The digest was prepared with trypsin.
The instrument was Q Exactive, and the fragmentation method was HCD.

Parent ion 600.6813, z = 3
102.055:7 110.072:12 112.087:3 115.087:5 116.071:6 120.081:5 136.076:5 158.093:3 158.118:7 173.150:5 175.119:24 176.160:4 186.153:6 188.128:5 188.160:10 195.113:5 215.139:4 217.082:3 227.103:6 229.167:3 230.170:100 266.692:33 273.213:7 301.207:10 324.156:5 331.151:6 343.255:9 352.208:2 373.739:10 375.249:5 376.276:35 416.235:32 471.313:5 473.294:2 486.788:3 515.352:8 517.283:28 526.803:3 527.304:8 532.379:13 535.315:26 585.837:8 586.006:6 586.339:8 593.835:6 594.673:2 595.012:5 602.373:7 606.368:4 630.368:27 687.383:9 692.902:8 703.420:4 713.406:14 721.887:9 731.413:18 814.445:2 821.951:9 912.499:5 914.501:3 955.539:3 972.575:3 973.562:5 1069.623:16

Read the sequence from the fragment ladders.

For the precursor at m/z 600.6813 in charge state 3+, the neutral mass is 1799.022 Da.

Start at 19.018 (water plus a proton) and follow the y series from the C-terminus:
y1 376.276: +357.258 = K(+229.16)
y2 532.379: +156.103 = R
y? 972.575: +440.196 = a gap that this step does not resolve
y? 1069.623: +97.048 = P
Gap from the last y ion to MH+: 730.41 = a gap that this step does not resolve

b ions, from the N-terminus, starting at a proton (1.007):
b1 301.207: +300.200 = A with the terminal +229.16
b2 416.235: +115.028 = D
b3 517.283: +101.048 = T
b4 630.368: +113.085 = L/I
b5 731.413: +101.045 = T

These steps get as far as [+229.1629]-ADTLTP<gap 440.196>RK[+229.1629], leaving the gaps open. Read L as L or I.

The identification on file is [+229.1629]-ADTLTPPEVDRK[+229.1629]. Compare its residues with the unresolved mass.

Gap 440.196 -> PEVD (440.191)
The peptide's calculated mass is 1799.019 Da.

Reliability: 99%
Annotation: 376.276 (y1+), 532.379 (y2+), 266.692 (y2++), 373.739 (y4++), 972.575 (y6+), 486.788 (y6++), 1069.623 (y7+), 535.315 (y7++), 585.837 (y8++), 692.902 (y10++), 301.207 (b1+), 416.235 (b2+), 517.283 (b3+), 630.368 (b4+), 731.413 (b5+), 515.352 (y2-NH3+), 955.539 (y6-NH3+), 526.803 (y7-NH3++), 713.406 (b5-H2O+), 273.213 (a1+), 602.373 (a4+), 703.420 (a5+), 594.673 (parent-H2O+++), 595.012 (parent-NH3+++), 195.113 (internal-PP), 215.139 (internal-TL), 217.082 (internal-DT), 227.103 (internal-PE), 324.156 (internal-PPE), 102.055 (immonium E), 112.087 (immonium R-NH3), 230.170 (tag ion), 586.339 (y8++ 13C)